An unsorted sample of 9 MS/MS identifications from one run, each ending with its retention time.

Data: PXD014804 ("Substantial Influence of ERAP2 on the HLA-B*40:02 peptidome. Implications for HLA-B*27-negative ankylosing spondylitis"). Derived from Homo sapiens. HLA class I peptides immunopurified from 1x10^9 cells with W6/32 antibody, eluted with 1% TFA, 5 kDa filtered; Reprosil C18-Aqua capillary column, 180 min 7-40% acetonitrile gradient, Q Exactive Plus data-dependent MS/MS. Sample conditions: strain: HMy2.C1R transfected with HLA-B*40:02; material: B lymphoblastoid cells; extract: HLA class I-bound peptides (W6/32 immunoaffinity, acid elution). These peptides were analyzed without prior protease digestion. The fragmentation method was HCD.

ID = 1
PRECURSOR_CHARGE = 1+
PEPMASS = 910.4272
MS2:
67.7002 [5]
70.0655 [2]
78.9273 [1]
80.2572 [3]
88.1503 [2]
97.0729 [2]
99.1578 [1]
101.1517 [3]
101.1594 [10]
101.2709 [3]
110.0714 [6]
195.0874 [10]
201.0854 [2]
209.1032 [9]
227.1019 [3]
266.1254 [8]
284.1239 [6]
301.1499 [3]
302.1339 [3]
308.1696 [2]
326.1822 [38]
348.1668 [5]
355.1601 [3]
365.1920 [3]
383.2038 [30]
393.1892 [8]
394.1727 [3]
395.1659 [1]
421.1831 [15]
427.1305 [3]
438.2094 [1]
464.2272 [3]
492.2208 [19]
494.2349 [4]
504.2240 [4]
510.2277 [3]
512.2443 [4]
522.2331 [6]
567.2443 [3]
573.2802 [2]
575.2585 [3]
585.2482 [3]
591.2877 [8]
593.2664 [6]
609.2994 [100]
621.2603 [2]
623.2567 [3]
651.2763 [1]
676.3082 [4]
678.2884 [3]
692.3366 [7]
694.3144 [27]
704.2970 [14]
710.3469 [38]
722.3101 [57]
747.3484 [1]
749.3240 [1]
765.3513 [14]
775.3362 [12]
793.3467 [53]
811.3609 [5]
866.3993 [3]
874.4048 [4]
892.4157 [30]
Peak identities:
| m/z | ion |
|---|---|
| 609.30 | y6 |
| 722.31 | b7 |
| 793.35 | b8 |
| 710.35 | y7 |
| 326.18 | y3 |
| 892.42 | prec-18 |
| 383.20 | y4 |
| 694.31 | a7 |
| 492.22 | int(PEGHA) |
| 421.18 | int(PEGH) |
| 765.35 | a8 |
| 704.30 | b7-18 |
| 775.34 | b8-18 |
| 195.09 | int(GH) |
| 209.10 | int(HA) |
| 266.13 | int(GHA) |
| 591.29 | y6-18 |
| 692.34 | y7-18 |
| 110.07 | imm. H |
| 284.12 | int(PEG) |
| 512.24 | y5 |
| 494.23 | y5-18 |
| 567.24 | b6-18 |
| 585.25 | b6 |
| 302.13 | b3 |
| 227.10 | int(PE) |
| 365.19 | y4-18 |
| 201.09 | b2 |
| 70.07 | imm. P |
| 308.17 | y3-18 |
| 395.17 | int(EGHA) |
Peptide matches:
- AETPEGHAV - 99%
tR = 25.6 min

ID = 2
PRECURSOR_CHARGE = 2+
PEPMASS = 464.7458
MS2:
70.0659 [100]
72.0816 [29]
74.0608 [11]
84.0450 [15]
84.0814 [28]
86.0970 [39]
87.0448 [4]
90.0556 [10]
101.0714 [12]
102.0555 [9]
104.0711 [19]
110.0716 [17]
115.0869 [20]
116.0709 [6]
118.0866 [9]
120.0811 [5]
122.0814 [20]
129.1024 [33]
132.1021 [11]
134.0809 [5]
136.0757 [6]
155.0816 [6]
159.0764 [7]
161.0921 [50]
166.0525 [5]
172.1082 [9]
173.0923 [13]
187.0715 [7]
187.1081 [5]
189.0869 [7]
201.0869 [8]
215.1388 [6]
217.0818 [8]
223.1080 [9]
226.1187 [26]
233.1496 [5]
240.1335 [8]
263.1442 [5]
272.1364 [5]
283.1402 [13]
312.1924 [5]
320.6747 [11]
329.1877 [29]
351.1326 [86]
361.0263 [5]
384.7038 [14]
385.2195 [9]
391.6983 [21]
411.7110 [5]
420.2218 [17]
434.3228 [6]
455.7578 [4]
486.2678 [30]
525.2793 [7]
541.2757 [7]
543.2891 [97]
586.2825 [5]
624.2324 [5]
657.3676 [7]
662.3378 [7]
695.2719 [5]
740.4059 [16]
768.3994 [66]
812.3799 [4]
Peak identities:
| m/z | ion |
|---|---|
| 70.07 | imm. P |
| 543.29 | b5 |
| 768.40 | b7 |
| 161.09 | y2 |
| 86.10 | imm. L/I |
| 486.27 | b4 |
| 226.12 | int(PQ) |
| 420.22 | b8(2+) |
| 740.41 | a7 |
| 84.05 | imm. Q-17 |
| 384.70 | b7(2+) |
| 283.14 | int(GPQ) |
| 101.07 | imm. Q |
| 74.06 | imm. T |
| 320.67 | b6(2+) |
| 90.06 | y1 |
| 385.22 | b3 |
| 159.08 | int(TG) |
| 525.28 | b5-18 |
| 215.14 | int(IT) |
| 155.08 | int(GP) |
| 411.71 | b8-17(2+) |
| 263.14 | b5-18(2+) |
| 272.14 | b2 |
Peptide matches:
- RDITGPQAA - 99%
tR = 27.4 min

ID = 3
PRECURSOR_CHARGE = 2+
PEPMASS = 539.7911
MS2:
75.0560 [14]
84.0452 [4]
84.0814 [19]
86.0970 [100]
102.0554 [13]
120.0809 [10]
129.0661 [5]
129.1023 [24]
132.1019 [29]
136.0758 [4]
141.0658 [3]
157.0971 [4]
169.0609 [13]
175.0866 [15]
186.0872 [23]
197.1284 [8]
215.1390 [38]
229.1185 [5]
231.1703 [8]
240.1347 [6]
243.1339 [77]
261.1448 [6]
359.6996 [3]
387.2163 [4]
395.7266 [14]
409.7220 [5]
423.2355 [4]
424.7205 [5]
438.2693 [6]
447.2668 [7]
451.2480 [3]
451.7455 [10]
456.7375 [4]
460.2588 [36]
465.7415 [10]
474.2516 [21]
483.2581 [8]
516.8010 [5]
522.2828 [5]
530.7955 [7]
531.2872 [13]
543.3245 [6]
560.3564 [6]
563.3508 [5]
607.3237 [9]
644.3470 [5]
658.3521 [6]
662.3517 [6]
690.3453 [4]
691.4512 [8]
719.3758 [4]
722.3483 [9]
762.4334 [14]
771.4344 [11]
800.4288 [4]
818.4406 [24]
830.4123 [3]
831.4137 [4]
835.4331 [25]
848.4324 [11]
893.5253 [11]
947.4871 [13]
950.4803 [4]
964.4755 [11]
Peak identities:
| m/z | ion |
|---|---|
| 86.10 | imm. L/I |
| 243.13 | y2-18 |
| 132.10 | y1 |
| 129.10 | int(GV-28) |
| 818.44 | b7 |
| 474.25 | b8(2+) |
| 84.08 | imm. K-17 |
| 947.49 | b8 |
| 102.06 | imm. E |
| 531.29 | prec-17(2+) |
| 120.08 | imm. F |
| 530.80 | prec-18(2+) |
| 261.14 | y2 |
| 240.13 | b2-18 |
| 662.35 | b5 |
| 229.12 | int(VE) |
| 644.35 | b5-18 |
| 409.72 | b7(2+) |
| 719.38 | b6 |
| 950.48 | y8 |
| 84.05 | imm. E-18 |
| 800.43 | b7-18 |
| 157.10 | int(GV) |
Peptide matches:
- KEKFEGVEL - 99%
tR = 56.6 min

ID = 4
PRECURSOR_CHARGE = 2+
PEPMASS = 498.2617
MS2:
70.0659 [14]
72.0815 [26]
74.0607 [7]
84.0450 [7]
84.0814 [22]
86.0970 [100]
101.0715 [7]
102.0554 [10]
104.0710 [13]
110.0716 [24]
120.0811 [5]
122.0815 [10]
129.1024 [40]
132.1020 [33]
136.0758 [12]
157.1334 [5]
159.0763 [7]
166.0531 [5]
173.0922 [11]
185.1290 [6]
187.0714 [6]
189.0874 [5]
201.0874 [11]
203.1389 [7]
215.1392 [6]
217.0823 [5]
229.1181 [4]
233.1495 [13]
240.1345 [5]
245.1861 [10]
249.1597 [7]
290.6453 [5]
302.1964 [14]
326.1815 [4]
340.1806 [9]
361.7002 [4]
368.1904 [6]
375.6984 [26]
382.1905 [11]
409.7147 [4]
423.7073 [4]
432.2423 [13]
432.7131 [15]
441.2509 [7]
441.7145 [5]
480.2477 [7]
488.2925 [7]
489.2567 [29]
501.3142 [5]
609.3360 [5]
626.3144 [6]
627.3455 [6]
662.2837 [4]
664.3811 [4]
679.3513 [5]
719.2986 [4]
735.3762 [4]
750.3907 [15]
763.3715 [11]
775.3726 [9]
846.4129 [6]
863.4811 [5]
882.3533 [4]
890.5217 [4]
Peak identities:
| m/z | ion |
|---|---|
| 86.10 | imm. L/I |
| 132.10 | y1 |
| 489.26 | prec-18(2+) |
| 110.07 | imm. H |
| 84.08 | imm. K-17 |
| 432.71 | b8(2+) |
| 233.15 | y2 |
| 763.37 | b7 |
| 382.19 | b7(2+) |
| 102.06 | imm. E |
| 74.06 | imm. T |
| 84.05 | a1 |
| 101.07 | imm. Q |
| 215.14 | y2-18 |
| 846.41 | b8-18 |
| 627.35 | y6 |
| 626.31 | b6 |
| 609.34 | y6-18 |
| 423.71 | b8-18(2+) |
| 735.38 | a7 |
Peptide matches:
- [Gln->pyro-Glu]-QEKSGLHTL - 99%
tR = 41.5 min

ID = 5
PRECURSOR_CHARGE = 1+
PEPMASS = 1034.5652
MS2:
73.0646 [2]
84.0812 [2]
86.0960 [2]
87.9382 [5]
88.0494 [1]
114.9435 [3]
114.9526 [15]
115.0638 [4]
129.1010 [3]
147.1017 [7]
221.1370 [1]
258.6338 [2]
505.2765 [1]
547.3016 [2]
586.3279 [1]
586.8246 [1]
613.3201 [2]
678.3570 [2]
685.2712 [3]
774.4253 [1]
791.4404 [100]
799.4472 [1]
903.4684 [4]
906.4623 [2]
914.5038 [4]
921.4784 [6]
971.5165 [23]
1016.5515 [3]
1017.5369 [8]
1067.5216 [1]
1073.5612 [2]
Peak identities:
| m/z | ion |
|---|---|
| 791.44 | y6 |
| 1017.54 | prec-17 |
| 903.47 | b7 |
| 1016.55 | prec-18 |
| 547.30 | b4 |
| 84.08 | imm. K-17 |
| 906.46 | y7 |
| 86.10 | imm. L/I |
| 774.43 | b6 |
Peptide matches:
- KDFRVQEL - 98%
tR = 50.4 min

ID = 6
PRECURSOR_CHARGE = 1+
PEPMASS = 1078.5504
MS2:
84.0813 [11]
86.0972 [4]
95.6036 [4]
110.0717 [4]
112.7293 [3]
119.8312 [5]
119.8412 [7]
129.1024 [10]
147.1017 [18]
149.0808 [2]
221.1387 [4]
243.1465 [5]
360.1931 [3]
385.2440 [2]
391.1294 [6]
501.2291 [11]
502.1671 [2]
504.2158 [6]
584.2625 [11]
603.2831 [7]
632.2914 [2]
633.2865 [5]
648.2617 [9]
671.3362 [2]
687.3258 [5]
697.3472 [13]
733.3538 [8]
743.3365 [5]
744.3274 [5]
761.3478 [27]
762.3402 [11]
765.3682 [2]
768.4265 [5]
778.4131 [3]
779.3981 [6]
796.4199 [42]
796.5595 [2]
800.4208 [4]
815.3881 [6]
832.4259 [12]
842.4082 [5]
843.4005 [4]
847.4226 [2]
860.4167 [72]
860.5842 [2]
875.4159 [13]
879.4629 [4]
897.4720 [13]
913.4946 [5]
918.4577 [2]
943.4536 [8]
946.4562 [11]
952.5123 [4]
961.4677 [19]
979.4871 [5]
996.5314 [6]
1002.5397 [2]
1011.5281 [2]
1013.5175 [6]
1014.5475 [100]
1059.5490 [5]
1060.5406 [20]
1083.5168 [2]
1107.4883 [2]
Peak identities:
| m/z | ion |
|---|---|
| 1014.55 | prec-64 |
| 860.42 | b7 |
| 796.42 | b7-64 |
| 761.35 | b6 |
| 1060.54 | prec-18 |
| 961.47 | b8 |
| 697.35 | b6-64 |
| 832.43 | a7 |
| 84.08 | imm. K-17 |
| 584.26 | b5-64 |
| 501.23 | b4 |
| 648.26 | b5 |
| 733.35 | a6 |
| 943.45 | b8-18 |
| 391.13 | int(NEM[Oxidation]) |
| 744.33 | b6-17 |
| 842.41 | b7-18 |
| 743.34 | b6-18 |
| 86.10 | imm. L/I |
| 360.19 | int(M[Oxidation]LV) |
Peptide matches:
- KENEM[Oxidation]LVTV - 99%
tR = 48.8 min

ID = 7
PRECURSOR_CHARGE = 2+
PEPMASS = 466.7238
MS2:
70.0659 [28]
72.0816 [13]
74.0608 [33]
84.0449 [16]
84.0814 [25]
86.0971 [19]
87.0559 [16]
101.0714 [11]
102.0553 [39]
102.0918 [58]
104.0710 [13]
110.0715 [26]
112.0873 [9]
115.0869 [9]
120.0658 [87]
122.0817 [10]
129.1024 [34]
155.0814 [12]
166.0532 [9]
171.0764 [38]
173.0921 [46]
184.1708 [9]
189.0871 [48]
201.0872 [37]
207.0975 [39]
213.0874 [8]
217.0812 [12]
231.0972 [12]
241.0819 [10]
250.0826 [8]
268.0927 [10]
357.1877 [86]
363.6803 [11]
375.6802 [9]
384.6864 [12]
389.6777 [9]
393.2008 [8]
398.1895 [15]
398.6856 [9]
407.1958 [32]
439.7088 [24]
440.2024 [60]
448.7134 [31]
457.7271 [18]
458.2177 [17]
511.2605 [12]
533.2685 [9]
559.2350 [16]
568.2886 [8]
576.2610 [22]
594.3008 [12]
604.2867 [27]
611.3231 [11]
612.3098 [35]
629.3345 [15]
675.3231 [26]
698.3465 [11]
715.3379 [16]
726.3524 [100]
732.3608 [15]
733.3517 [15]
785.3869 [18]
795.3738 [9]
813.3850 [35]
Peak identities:
| m/z | ion |
|---|---|
| 726.35 | b7 |
| 120.07 | y1 |
| 357.19 | b3 |
| 189.09 | y2-18 |
| 173.09 | a2 |
| 102.06 | y1-18 |
| 207.10 | y2 |
| 201.09 | b2 |
| 813.39 | b8 |
| 612.31 | b6 |
| 74.06 | imm. T |
| 407.20 | b8(2+) |
| 70.07 | imm. P |
| 576.26 | y6 |
| 785.39 | a8 |
| 84.04 | imm. E-18 |
| 559.24 | y6-17 |
| 87.06 | imm. N |
| 715.34 | y7-17 |
| 732.36 | y7 |
| 398.19 | b8-18(2+) |
| 594.30 | b6-18 |
| 511.26 | b5 |
| 155.08 | int(PG) |
| 363.68 | b7(2+) |
| 398.69 | b8-17(2+) |
| 795.37 | b8-18 |
| 112.09 | imm. R-17 |
Peptide matches:
- AERPGTNST - 99%
tR = 13.0 min

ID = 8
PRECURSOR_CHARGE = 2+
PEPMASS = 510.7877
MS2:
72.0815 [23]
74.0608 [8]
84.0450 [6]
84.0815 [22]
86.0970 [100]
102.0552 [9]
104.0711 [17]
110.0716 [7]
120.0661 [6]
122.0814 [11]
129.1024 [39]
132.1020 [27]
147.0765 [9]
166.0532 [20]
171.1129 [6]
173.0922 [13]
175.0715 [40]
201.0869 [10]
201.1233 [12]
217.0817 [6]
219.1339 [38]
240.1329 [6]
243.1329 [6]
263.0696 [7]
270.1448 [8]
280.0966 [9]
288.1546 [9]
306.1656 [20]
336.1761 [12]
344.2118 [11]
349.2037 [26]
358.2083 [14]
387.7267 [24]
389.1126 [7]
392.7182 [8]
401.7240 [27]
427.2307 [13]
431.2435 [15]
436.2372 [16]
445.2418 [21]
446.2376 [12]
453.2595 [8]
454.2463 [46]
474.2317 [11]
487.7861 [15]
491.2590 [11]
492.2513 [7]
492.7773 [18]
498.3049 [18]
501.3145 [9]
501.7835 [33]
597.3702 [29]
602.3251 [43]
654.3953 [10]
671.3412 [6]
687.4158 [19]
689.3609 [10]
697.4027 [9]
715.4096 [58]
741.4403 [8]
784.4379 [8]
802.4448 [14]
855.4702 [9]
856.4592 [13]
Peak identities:
| m/z | ion |
|---|---|
| 86.10 | imm. L/I |
| 715.41 | b6 |
| 602.33 | b5 |
| 175.07 | int(SS) |
| 219.13 | y2 |
| 501.78 | prec-18(2+) |
| 401.72 | b7(2+) |
| 132.10 | y1 |
| 349.20 | b6-18(2+) |
| 84.08 | imm. K-17 |
| 445.24 | b8(2+) |
| 306.17 | y3 |
| 687.42 | a6 |
| 436.24 | b8-18(2+) |
| 802.44 | b7 |
| 358.21 | b6(2+) |
| 201.12 | y2-18 |
| 446.24 | a4 |
| 474.23 | b4 |
| 147.08 | int(SS-28) |
| 697.40 | b6-18 |
| 288.15 | y3-18 |
| 102.06 | imm. E |
| 392.72 | b7-18(2+) |
| 74.06 | imm. T |
| 784.44 | b7-18 |
| 84.05 | imm. E-18 |
| 217.08 | int(ES) |
Peptide matches:
- RESTKISSL - 99%
tR = 31.6 min

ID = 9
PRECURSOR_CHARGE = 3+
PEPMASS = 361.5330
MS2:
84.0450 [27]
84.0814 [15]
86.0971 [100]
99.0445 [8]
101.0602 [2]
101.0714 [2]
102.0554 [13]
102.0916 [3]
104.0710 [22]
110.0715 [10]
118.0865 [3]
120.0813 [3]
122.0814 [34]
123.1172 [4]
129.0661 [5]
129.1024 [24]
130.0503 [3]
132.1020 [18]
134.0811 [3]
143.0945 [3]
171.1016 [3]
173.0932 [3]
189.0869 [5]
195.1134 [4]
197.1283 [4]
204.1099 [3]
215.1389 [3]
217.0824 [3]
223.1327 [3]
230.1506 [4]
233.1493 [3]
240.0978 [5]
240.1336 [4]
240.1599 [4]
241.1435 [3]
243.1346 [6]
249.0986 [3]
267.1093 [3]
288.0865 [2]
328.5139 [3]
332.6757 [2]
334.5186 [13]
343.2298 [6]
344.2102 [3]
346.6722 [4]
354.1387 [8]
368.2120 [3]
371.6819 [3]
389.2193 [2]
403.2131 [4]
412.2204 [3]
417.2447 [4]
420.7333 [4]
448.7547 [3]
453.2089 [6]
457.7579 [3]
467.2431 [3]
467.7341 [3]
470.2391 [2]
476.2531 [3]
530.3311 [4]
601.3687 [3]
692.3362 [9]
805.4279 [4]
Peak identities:
| m/z | ion |
|---|---|
| 86.10 | imm. L/I |
| 84.05 | imm. E-18 |
| 132.10 | y1 |
| 84.08 | imm. K-17 |
| 102.06 | imm. E |
| 110.07 | imm. H |
| 354.14 | b3 |
| 453.21 | b4 |
| 243.13 | y2-17 |
| 189.09 | a2 |
| 403.21 | b7-18(2+) |
| 805.43 | b7-18 |
| 467.24 | b8-18(2+) |
| 467.73 | b8-17(2+) |
| 412.22 | b7(2+) |
| 476.25 | b8(2+) |
| 217.08 | b2 |
| 101.07 | imm. Q |
Peptide matches:
- SEHVKLEQL - 95%
tR = 44.9 min